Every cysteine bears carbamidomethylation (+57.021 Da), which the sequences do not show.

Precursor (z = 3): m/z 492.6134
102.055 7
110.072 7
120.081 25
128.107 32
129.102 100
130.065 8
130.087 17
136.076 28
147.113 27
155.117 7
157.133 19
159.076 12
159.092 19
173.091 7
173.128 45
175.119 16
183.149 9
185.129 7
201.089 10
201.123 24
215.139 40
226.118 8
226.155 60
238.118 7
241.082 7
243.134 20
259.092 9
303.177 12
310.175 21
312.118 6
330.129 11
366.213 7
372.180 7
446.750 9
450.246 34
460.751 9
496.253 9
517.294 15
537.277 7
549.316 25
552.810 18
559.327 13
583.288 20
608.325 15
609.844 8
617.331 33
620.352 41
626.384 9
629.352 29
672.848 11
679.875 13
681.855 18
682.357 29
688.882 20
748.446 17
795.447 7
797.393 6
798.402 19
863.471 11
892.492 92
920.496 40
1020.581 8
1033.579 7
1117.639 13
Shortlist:
* VTGTPKPIVSWYK (99%)
Mods: none
Calculated monoisotopic mass: 1474.8184 Da
Precursor error: -0.0 ppm
Matched intensity: 44%
Backbone bonds with an ion: 12 of 12
Residues whose order the peaks leave open: none
Explained peaks:
m/z 129.10: y1-H2O+
m/z 130.09: y1-NH3+
m/z 136.08: Y immonium
m/z 147.11: y1+
m/z 159.09: W immonium
m/z 173.13: a2+
m/z 201.12: b2+
m/z 310.18: y2+
m/z 446.75: y7++
m/z 496.25: y3+
m/z 559.33: y9++
m/z 583.29: y4+
m/z 609.84: y10++
m/z 629.35: y11-H2O++
m/z 679.88: y12-H2O++
m/z 682.36: y5+
m/z 688.88: y12++
m/z 795.45: y6+
m/z 892.49: y7+
m/z 1020.58: y8+
m/z 1117.64: y9+
Likely co-fragmented peptide: IEEALGDKAVFAGR, charge 3, m/z 492.60; its peaks: y1+ 175.12, b2+ 243.13, y3+ 303.18, y4+ 450.25, y5+ 549.32, y6+ 620.35, y7+ 748.45, y8+ 863.47, y9+ 920.50, y10+ 1033.58

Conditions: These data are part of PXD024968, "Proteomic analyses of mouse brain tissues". Sample species: Mus musculus. Proteins were cut into peptides with trypsin. Precursors were fragmented using HCD; instrument: Q Exactive HF.